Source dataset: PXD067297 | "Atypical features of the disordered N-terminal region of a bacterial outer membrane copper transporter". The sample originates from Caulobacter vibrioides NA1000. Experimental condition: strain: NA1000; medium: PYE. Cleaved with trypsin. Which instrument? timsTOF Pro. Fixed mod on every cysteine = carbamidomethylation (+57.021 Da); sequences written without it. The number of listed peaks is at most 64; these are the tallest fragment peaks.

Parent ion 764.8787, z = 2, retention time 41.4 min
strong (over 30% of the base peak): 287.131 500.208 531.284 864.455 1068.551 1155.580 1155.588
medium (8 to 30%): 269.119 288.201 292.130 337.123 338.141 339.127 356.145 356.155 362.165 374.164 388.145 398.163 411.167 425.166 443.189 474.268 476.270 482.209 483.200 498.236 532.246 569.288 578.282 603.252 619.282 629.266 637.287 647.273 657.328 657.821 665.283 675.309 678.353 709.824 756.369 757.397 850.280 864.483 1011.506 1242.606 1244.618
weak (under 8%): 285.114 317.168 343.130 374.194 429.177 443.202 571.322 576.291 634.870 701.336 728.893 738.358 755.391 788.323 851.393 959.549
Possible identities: {"SGAASSGFVSFGDALR": "very likely, 90%"}
Formula: C66H101N19O23 | Error: +7.2 ppm | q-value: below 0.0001 | Species: Caulobacter vibrioides | Residues the ladder does not order: S1-A3, V9-S10, D13-A14, L15-R16
Fragment annotation: b_4-H2O at 269.119, b_4 at 287.131, y_2 at 288.201, internal SGF at 292.130, b_5-H2O at 356.155, b_5 at 374.164, b_6-H2O at 443.189, y_4 at 474.268, b_7-H2O at 500.208, y_5 at 531.284, y_11-H2O^2 at 569.288, y_11^2 at 578.282, a_8 at 637.287, b_8-H2O at 647.273, y_13^2 at 657.328, b_8 at 665.283, y_6 at 678.353, p-NH3^2 at 756.369, b_10 at 851.393, y_8 at 864.455, y_9 at 1011.506, y_10 at 1068.551, y_11 at 1155.580, y_12 at 1242.606